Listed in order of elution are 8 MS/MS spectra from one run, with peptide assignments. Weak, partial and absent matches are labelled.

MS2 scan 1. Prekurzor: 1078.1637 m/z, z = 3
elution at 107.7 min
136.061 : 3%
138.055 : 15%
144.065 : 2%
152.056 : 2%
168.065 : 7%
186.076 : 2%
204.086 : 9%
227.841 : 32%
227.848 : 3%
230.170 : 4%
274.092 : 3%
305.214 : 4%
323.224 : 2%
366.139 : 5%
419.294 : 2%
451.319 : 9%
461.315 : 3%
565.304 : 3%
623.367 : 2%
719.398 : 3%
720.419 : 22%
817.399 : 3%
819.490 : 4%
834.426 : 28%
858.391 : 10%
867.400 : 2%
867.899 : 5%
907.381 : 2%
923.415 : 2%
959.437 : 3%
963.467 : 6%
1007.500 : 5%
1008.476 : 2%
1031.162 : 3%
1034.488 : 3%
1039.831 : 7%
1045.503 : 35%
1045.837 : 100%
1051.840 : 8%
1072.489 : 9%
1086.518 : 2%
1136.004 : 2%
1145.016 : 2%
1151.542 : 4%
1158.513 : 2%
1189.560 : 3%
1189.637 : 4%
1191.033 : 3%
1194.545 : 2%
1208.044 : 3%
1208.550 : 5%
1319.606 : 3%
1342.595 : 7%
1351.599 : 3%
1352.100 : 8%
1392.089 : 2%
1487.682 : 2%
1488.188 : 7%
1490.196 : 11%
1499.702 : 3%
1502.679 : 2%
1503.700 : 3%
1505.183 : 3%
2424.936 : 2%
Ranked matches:
#1 [+304.2071]-REEDEPEERS[+79.9663]GDETPGSEVPGDK[+304.2071] (confidence 0.80)
#2 [+304.2071]-REEDEPEERSGDET[+79.9663]PGSEVPGDK[+304.2071] (confidence 0.15)
These differ only in where the modification sits.
Fragment matches for the first candidate: y1 451.319; y3 623.367; y4 720.419; y5 819.490; y9 1189.637; b1 461.315; b3 719.398; b4 834.426; b5 963.467; b7 1189.560; b12 2+ 907.381; y18-H3PO4 2+ 1086.518; y19-H2O 2+ 1191.033; y20-H3PO4 2+ 1208.550; b4-NH3 817.399; b12-H3PO4 2+ 858.391; b18-H3PO4 2+ 1158.513; b19-H3PO4 2+ 1208.044; b22-H3PO4 2+ 1342.595; precursor-H3PO4 3+ 1045.503; precursor-NH3 3+ 1072.489; intact tag 305.214; precursor-H3PO4 3+ isotope 1045.837

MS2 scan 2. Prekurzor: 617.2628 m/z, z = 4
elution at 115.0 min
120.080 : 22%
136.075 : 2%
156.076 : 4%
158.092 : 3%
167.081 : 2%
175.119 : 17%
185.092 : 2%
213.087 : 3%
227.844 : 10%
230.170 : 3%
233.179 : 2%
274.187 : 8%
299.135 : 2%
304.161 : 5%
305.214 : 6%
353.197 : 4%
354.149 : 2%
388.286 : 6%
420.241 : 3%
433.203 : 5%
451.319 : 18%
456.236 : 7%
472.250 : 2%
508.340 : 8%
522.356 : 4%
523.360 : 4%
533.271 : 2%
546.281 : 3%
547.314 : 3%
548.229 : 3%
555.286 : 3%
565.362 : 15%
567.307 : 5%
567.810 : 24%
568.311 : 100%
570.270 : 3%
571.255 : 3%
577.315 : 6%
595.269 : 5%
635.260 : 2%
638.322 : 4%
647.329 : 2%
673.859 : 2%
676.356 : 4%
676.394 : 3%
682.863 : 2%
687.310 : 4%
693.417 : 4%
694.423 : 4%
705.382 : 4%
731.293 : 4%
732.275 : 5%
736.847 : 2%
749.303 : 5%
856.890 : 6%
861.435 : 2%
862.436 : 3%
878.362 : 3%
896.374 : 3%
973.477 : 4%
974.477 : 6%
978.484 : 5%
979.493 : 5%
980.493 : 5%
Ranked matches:
#1 [+304.2071]-ERDHS[+79.9663]PT[+79.9663]PSVFNSDEER (confidence 0.80)
#2 [+304.2071]-ERDHS[+79.9663]PTPS[+79.9663]VFNSDEER (confidence 0.20)
These differ only in where the modification sits.
Fragment matches for the first candidate: y1 175.119; y2 304.161; y3 433.203; y4 548.229; y5 635.260; y6 749.303; y7 896.374; b3 705.382; b3 2+ 353.197; y1-NH3 158.092; y6-H2O 731.293; y6-NH3 732.275; y7-H2O 878.362; b5-H3PO4 2+ 456.236; b7-H3PO4 2+ 595.269; b9-H3PO4 2+ 687.310; b10-H3PO4 2+ 736.847; immonium F 120.080; intact tag 305.214

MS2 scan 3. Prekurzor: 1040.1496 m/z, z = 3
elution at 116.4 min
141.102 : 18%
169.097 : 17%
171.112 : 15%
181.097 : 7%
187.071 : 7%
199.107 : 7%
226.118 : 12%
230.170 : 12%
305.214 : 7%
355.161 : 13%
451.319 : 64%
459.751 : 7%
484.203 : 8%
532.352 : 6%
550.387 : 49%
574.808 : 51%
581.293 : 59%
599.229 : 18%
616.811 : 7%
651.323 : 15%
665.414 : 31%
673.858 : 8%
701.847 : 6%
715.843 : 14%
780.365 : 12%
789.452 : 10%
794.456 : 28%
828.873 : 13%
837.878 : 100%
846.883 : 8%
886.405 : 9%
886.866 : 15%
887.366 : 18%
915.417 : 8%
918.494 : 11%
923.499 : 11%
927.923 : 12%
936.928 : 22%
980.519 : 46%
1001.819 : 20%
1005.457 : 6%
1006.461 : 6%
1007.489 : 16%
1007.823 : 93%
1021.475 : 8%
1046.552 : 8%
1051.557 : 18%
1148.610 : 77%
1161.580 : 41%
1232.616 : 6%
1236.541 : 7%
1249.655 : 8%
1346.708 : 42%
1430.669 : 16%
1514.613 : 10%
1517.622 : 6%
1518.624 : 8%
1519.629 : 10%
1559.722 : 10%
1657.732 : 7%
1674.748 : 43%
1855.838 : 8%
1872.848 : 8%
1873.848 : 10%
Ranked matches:
#1 [+304.2071]-ARQEEGADAS[+79.9663]EEDPTPAGEEDVK[+304.2071] (confidence 0.99)
Molecular formula: C113[13C]14H203N30[15N]4O54P; Mass error: -0.1 ppm
Fragment matches: y1 451.319; y2 550.387; y3 665.414; y4 794.456; y5 923.499; y6 980.519; y7 1051.557; y8 1148.610; y8 2+ 574.808; y9 1249.655; y10 1346.708; y10 2+ 673.858; b2 532.352; b4 789.452; b5 918.494; b5 2+ 459.751; b7 1046.552; b8 1161.580; b8 2+ 581.293; b9 1232.616; b9 2+ 616.811; b13 2+ 886.866; b10-H3PO4 2+ 651.323; b11-H3PO4 1430.669; b11-H3PO4 2+ 715.843; b12-H3PO4 1559.722; b12-H3PO4 2+ 780.365; b13-H3PO4 1674.748; b13-H3PO4 2+ 837.878; b14-H3PO4 2+ 886.405; b15-H3PO4 1872.848; b15-H3PO4 2+ 936.928; precursor-H3PO4 3+ 1007.489; int PA-CO 141.102; int PA 169.097; int PT-CO 171.112; int PT-H2O 181.097; int EG 187.071; int PT 199.107; int PAG 226.118; int PAGE 355.161; int PAGEE 484.203; int PAGEED 599.229; intact tag 305.214; b13 2+ isotope 887.366; b15-H3PO4 isotope 1873.848

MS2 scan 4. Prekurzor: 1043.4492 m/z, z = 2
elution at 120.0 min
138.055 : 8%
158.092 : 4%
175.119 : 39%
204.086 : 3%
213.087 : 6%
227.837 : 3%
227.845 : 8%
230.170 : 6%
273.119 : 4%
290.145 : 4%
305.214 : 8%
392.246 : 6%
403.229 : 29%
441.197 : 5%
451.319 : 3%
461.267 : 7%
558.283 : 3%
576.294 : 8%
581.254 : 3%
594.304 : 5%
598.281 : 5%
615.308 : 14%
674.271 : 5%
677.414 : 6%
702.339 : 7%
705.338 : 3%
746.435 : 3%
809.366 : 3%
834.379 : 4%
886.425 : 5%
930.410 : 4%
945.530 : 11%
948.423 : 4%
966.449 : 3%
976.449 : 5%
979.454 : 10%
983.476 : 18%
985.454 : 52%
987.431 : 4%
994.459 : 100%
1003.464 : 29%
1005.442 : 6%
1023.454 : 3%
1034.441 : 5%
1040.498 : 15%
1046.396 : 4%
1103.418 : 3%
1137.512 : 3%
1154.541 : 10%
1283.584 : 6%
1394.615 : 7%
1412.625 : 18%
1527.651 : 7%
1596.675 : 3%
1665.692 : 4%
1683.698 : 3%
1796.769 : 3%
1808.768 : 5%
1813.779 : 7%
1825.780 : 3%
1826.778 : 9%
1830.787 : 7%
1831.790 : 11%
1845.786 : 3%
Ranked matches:
#1 [+304.2071]-SS[+79.9663]DEENGPPSSPDLDR (confidence 0.98)
Molecular formula: C75[13C]7H130N21[15N]2O38P; Mass error: -1.0 ppm
Fragment matches: y1 175.119; y2 290.145; y3 403.229; y5 615.308; y6 702.339; y8 886.425; y9 983.476; y10 1040.498; y11 1154.541; y12 1283.584; y13 1412.625; y14 1527.651; b1 392.246; b3 674.271; b6 1046.396; b7 1103.418; y1-NH3 158.092; y2-NH3 273.119; y5-NH3 598.281; y9-NH3 966.449; y11-NH3 1137.512; y13-H2O 1394.615; y15-H3PO4 1596.675; b2-H3PO4 461.267; b3-H3PO4 576.294; b4-H3PO4 705.338; b5-H3PO4 834.379; b6-H3PO4 948.423; b7-H3PO4 1005.442; precursor-H3PO4 2+ 994.459; precursor-H2O 2+ 1034.441; int PD 213.087; int PDLD 441.197; int PPSSPD 581.254; intact tag 305.214

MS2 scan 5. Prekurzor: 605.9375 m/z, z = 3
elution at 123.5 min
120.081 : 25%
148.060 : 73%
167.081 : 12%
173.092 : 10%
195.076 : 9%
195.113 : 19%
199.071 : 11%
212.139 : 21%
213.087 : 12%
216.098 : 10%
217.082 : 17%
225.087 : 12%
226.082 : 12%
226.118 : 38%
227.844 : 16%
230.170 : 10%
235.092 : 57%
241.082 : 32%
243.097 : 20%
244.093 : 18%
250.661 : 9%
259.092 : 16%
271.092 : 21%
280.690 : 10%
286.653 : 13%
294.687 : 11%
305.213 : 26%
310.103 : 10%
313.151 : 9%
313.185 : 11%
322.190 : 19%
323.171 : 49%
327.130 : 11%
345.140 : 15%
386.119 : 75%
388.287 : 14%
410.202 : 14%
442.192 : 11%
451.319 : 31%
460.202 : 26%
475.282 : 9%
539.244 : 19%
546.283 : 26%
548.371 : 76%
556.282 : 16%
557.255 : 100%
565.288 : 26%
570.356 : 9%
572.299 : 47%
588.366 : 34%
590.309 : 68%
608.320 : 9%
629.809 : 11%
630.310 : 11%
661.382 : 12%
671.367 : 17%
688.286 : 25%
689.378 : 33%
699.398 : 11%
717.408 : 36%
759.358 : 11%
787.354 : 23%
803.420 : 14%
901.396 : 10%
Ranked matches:
#1 [+304.2071]-TS[+79.9663]DVNETQPPQSE (confidence 0.90)
#2 [+304.2071]-T[+79.9663]SDVNETQPPQSE (confidence 0.10)
These differ only in where the modification sits.
Molecular formula: C65[13C]7H116N17[15N]2O33P; Mass error: +0.6 ppm
Fragment matches for the first candidate: y1 148.060; y2 235.092; y4 460.202; y5 557.255; b3 688.286; b4 787.354; b5 901.396; y2-H2O 217.082; y3-H2O 345.140; y4-H2O 442.192; y5-H2O 539.244; b2-H3PO4 475.282; b3-H3PO4 590.309; b4-H3PO4 689.378; b5-H3PO4 803.420; a4 759.358; int PQS 313.151; int QPP 323.171; int PPQS 410.202; intact tag 305.213

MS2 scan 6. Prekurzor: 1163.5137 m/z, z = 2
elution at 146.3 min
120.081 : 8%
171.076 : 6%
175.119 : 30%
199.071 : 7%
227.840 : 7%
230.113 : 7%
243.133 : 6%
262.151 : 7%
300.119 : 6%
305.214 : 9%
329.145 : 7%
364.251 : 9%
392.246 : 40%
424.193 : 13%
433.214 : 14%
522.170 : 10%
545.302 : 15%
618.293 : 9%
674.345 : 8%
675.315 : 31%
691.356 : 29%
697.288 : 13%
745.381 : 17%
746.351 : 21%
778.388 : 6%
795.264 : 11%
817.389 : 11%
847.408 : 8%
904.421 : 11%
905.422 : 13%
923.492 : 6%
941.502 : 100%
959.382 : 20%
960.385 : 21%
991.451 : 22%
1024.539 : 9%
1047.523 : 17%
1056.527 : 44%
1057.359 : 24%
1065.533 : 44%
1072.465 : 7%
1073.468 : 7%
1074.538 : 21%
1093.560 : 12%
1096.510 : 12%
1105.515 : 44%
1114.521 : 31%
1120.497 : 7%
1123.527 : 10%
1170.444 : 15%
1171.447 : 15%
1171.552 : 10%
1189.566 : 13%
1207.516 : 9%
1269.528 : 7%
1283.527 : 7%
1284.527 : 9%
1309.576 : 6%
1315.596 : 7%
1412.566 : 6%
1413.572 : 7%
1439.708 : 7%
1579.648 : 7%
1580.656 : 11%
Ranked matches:
#1 [+304.2071]-SPSDSS[+79.9663]TAST[+79.9663]PVAEQIER (confidence 0.40)
#2 [+304.2071]-SPSDSSTAS[+79.9663]T[+79.9663]PVAEQIER (confidence 0.30)
#3 [+304.2071]-SPSDSST[+79.9663]AST[+79.9663]PVAEQIER (confidence 0.20)
These differ only in where the modification sits.
Fragment matches for the first candidate: y1 175.119; y4 545.302; y5 674.345; y6 745.381; y8 941.502; b1 392.246; b4 691.356; b5 778.388; y8-H2O 923.492; y9-H3PO4 1024.539; y17-NH3 2+ 959.382; b6-H3PO4 847.408; a1 364.251; precursor-H3PO4 2+ 1114.521; int PSD 300.119; int AEQ 329.145; intact tag 305.214

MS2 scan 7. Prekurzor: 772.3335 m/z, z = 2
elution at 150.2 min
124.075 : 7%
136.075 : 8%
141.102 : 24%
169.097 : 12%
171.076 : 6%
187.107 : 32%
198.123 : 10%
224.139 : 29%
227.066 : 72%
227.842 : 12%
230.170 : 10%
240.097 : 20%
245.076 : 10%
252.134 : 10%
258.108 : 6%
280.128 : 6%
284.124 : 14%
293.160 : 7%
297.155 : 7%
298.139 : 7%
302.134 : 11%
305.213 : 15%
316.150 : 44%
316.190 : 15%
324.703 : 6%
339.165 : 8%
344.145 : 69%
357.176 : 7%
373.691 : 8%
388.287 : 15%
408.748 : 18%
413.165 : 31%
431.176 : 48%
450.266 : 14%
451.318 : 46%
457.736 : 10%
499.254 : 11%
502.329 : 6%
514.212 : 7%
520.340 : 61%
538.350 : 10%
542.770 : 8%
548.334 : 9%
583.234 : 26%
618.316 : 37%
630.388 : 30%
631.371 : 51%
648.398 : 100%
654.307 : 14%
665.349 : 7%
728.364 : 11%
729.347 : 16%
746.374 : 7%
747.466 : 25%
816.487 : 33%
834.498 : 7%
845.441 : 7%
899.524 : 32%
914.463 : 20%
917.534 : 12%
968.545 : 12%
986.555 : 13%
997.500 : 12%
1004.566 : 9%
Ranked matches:
#1 [+42.0106]-SDVSTS[+79.9663]VQS[+79.9663]K[+304.2071] (confidence 0.45)
#2 [+42.0106]-SDVS[+79.9663]TSVQS[+79.9663]K[+304.2071] (confidence 0.30)
#3 [+42.0106]-SDVST[+79.9663]SVQS[+79.9663]K[+304.2071] (confidence 0.20)
These differ only in where the modification sits.
Fragment matches for the first candidate: y1 451.318; y2 618.316; y3 746.374; y4 845.441; b2 245.076; b3 344.145; b4 431.176; y2-H3PO4 520.340; y3-H3PO4 648.398; y3-H2O 728.364; y3-NH3 729.347; y4-H3PO4 747.466; y5-H3PO4 914.463; y5-H3PO4 2+ 457.736; b2-H2O 227.066; b4-H2O 413.165; b5-H2O 514.212; a3 316.150; int VS-H2O 169.097; int VS 187.107; int DVS-H2O 284.124; int DVS 302.134; intact tag 305.213

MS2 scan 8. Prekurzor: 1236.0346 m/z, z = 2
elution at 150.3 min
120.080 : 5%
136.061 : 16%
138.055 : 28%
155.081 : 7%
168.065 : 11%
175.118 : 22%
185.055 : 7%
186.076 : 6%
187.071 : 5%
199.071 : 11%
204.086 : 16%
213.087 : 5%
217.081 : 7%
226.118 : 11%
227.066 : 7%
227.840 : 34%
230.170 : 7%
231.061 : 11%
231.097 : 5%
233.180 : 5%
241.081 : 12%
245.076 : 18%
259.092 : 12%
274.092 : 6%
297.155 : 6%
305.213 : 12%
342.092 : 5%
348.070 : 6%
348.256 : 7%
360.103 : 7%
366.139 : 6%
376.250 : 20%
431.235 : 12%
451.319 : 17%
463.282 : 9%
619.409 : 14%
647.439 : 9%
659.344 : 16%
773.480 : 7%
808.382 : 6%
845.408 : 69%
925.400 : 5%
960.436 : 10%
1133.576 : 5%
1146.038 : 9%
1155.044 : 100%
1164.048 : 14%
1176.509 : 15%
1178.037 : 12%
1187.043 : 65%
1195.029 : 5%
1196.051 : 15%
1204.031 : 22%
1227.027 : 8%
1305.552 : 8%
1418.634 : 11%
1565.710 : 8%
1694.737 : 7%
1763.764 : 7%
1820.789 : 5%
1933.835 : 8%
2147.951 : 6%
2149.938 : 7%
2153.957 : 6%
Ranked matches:
#1 [+304.2071]-ASM[+15.9949]S[+79.9663]EFLESEDGEVEQQR (confidence 0.98)
Molecular formula: C92[13C]7H157N24[15N]2O43PS; Mass error: +0.6 ppm
Fragment matches: y1 175.118; y3 431.235; y5 659.344; y7 845.408; y8 960.436; y10 1176.509; y11 1305.552; y12 1418.634; y13 1565.710; y14 1694.737; b1 376.250; b2 463.282; y15-H3PO4 1763.764; b5-H3PO4 808.382; a1 348.256; precursor-H3PO4 2+ 1187.043; precursor-CH4SO 2+ 1204.031; precursor-H2O 2+ 1227.027; immonium F 120.080; intact tag 305.213

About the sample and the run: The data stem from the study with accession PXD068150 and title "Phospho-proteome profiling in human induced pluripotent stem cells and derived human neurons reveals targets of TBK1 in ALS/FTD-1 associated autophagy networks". The sample under study is from Homo sapiens. Sample details: method: TMTpro 18-plex, Orbitrap HCD MS2. Enzyme used for proteolysis: trypsin. These are HCD spectra.